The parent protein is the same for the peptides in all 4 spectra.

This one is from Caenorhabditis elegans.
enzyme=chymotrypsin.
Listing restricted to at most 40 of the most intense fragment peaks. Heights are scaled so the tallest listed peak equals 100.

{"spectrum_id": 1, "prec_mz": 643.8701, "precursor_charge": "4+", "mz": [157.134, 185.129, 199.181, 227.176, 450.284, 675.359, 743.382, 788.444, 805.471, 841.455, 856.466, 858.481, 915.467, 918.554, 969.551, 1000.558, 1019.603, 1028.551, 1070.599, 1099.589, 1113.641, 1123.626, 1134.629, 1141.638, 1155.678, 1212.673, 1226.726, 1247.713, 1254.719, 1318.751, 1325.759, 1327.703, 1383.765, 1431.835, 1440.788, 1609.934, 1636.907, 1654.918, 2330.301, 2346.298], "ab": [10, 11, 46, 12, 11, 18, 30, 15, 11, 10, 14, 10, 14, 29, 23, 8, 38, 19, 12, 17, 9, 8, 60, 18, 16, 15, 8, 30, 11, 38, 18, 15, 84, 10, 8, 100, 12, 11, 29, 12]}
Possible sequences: {"IIGDRQTGKTAIAIDTIINQKRF": "very strong"}
Fragment annotation: y3 450.284; y6 805.471; y7 918.554; y8 1019.603; y9 1134.629; y10 1247.713; y11 1318.751; y12 1431.835; y21 2346.298; b2 227.176; b8 841.455; b9 969.551; b10 1070.599; b11 1141.638; b12 1254.719; b13 1325.759; b16 1654.918; y5-NH3 675.359; y6-NH3 788.444; b11-H2O 1123.626; b16-H2O 1636.907; a2 199.181; a11 1113.641; a12 1226.726; int AI-CO 157.134; int AI 185.129

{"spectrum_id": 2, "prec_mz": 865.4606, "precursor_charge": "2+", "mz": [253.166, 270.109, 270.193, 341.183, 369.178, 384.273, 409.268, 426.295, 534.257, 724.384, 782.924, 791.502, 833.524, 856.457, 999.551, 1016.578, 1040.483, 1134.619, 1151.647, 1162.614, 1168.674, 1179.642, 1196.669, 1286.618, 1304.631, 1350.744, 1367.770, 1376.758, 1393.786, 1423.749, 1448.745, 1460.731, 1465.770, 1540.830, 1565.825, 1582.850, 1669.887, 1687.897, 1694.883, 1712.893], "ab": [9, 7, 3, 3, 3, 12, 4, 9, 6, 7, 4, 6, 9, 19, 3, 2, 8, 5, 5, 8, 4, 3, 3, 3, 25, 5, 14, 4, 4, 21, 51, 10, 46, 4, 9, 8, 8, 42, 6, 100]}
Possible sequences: {"LRRPPGREAYPGDVF": "very strong"}
Fragment annotation: y5 534.257; y12 1304.631; y13 1460.731; b2 270.193; b3 426.295; b7 833.524; b10 1196.669; b12 1350.744; b13 1465.770; b14++ 782.924; y12-H2O 1286.618; b2-NH3 253.166; b3-NH3 409.268; b9-NH3 1016.578; b10-NH3 1179.642; b13-NH3 1448.745; b13-H2O++ 724.384; a10 1168.674; precursor-H2O++ 856.457; int PGD 270.109; int PGDV 369.178

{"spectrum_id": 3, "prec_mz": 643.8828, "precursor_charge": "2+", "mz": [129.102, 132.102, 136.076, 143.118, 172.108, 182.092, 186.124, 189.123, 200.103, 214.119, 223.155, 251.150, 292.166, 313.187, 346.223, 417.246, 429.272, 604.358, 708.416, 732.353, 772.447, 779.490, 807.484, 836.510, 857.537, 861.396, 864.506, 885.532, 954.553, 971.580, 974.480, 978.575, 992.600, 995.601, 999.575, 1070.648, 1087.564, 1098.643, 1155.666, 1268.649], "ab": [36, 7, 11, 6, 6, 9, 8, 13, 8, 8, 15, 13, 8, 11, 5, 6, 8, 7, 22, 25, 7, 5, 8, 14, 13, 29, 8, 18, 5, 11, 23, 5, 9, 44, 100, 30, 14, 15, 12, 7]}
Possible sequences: {"YKGVRPAINVGL": "very strong"}
Fragment annotation: y1 132.102; y2 189.123; y10 995.601; b2 292.166; b5 604.358; b7 772.447; b8 885.532; b9 999.575; b10 1098.643; b11 1155.666; y10-NH3 978.575; a8 857.537; a9 971.580; a10 1070.648; int KG 186.124; int NV 214.119; imm. Y 136.076

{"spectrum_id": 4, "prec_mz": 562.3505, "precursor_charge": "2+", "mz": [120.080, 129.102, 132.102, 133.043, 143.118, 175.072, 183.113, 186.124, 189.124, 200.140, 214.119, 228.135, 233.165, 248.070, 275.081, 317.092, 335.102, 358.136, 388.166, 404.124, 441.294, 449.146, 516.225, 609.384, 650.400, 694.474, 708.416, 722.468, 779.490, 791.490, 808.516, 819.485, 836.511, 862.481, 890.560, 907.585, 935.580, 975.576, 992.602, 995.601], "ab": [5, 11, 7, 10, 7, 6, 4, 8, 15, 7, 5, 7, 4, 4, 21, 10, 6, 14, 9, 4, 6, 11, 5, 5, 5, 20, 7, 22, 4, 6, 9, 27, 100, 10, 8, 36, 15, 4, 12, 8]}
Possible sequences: {"KGVRPAINVGL": "very strong"}
Fragment annotation: y1 132.102; y2 189.124; y10 995.601; b2 186.124; b4 441.294; b6 609.384; b7 722.468; b8 836.511; b9 935.580; b10 992.602; b8-NH3 819.485; b10-NH3 975.576; a7 694.474; a8 808.516; a9 907.585; int IN-CO 200.140; int NV 214.119; int IN 228.135

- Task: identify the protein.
  ATP synthase subunit alpha, mitochondrial (atp-1, Q9XXK1).

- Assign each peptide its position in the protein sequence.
  IIGDRQTGKTAIAIDTIINQKRF (195-217), LRRPPGREAYPGDVF (313-327), YKGVRPAINVGL (386-397), KGVRPAINVGL (387-397).

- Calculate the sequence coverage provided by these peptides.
  9% coverage, from 50 of 538 residues.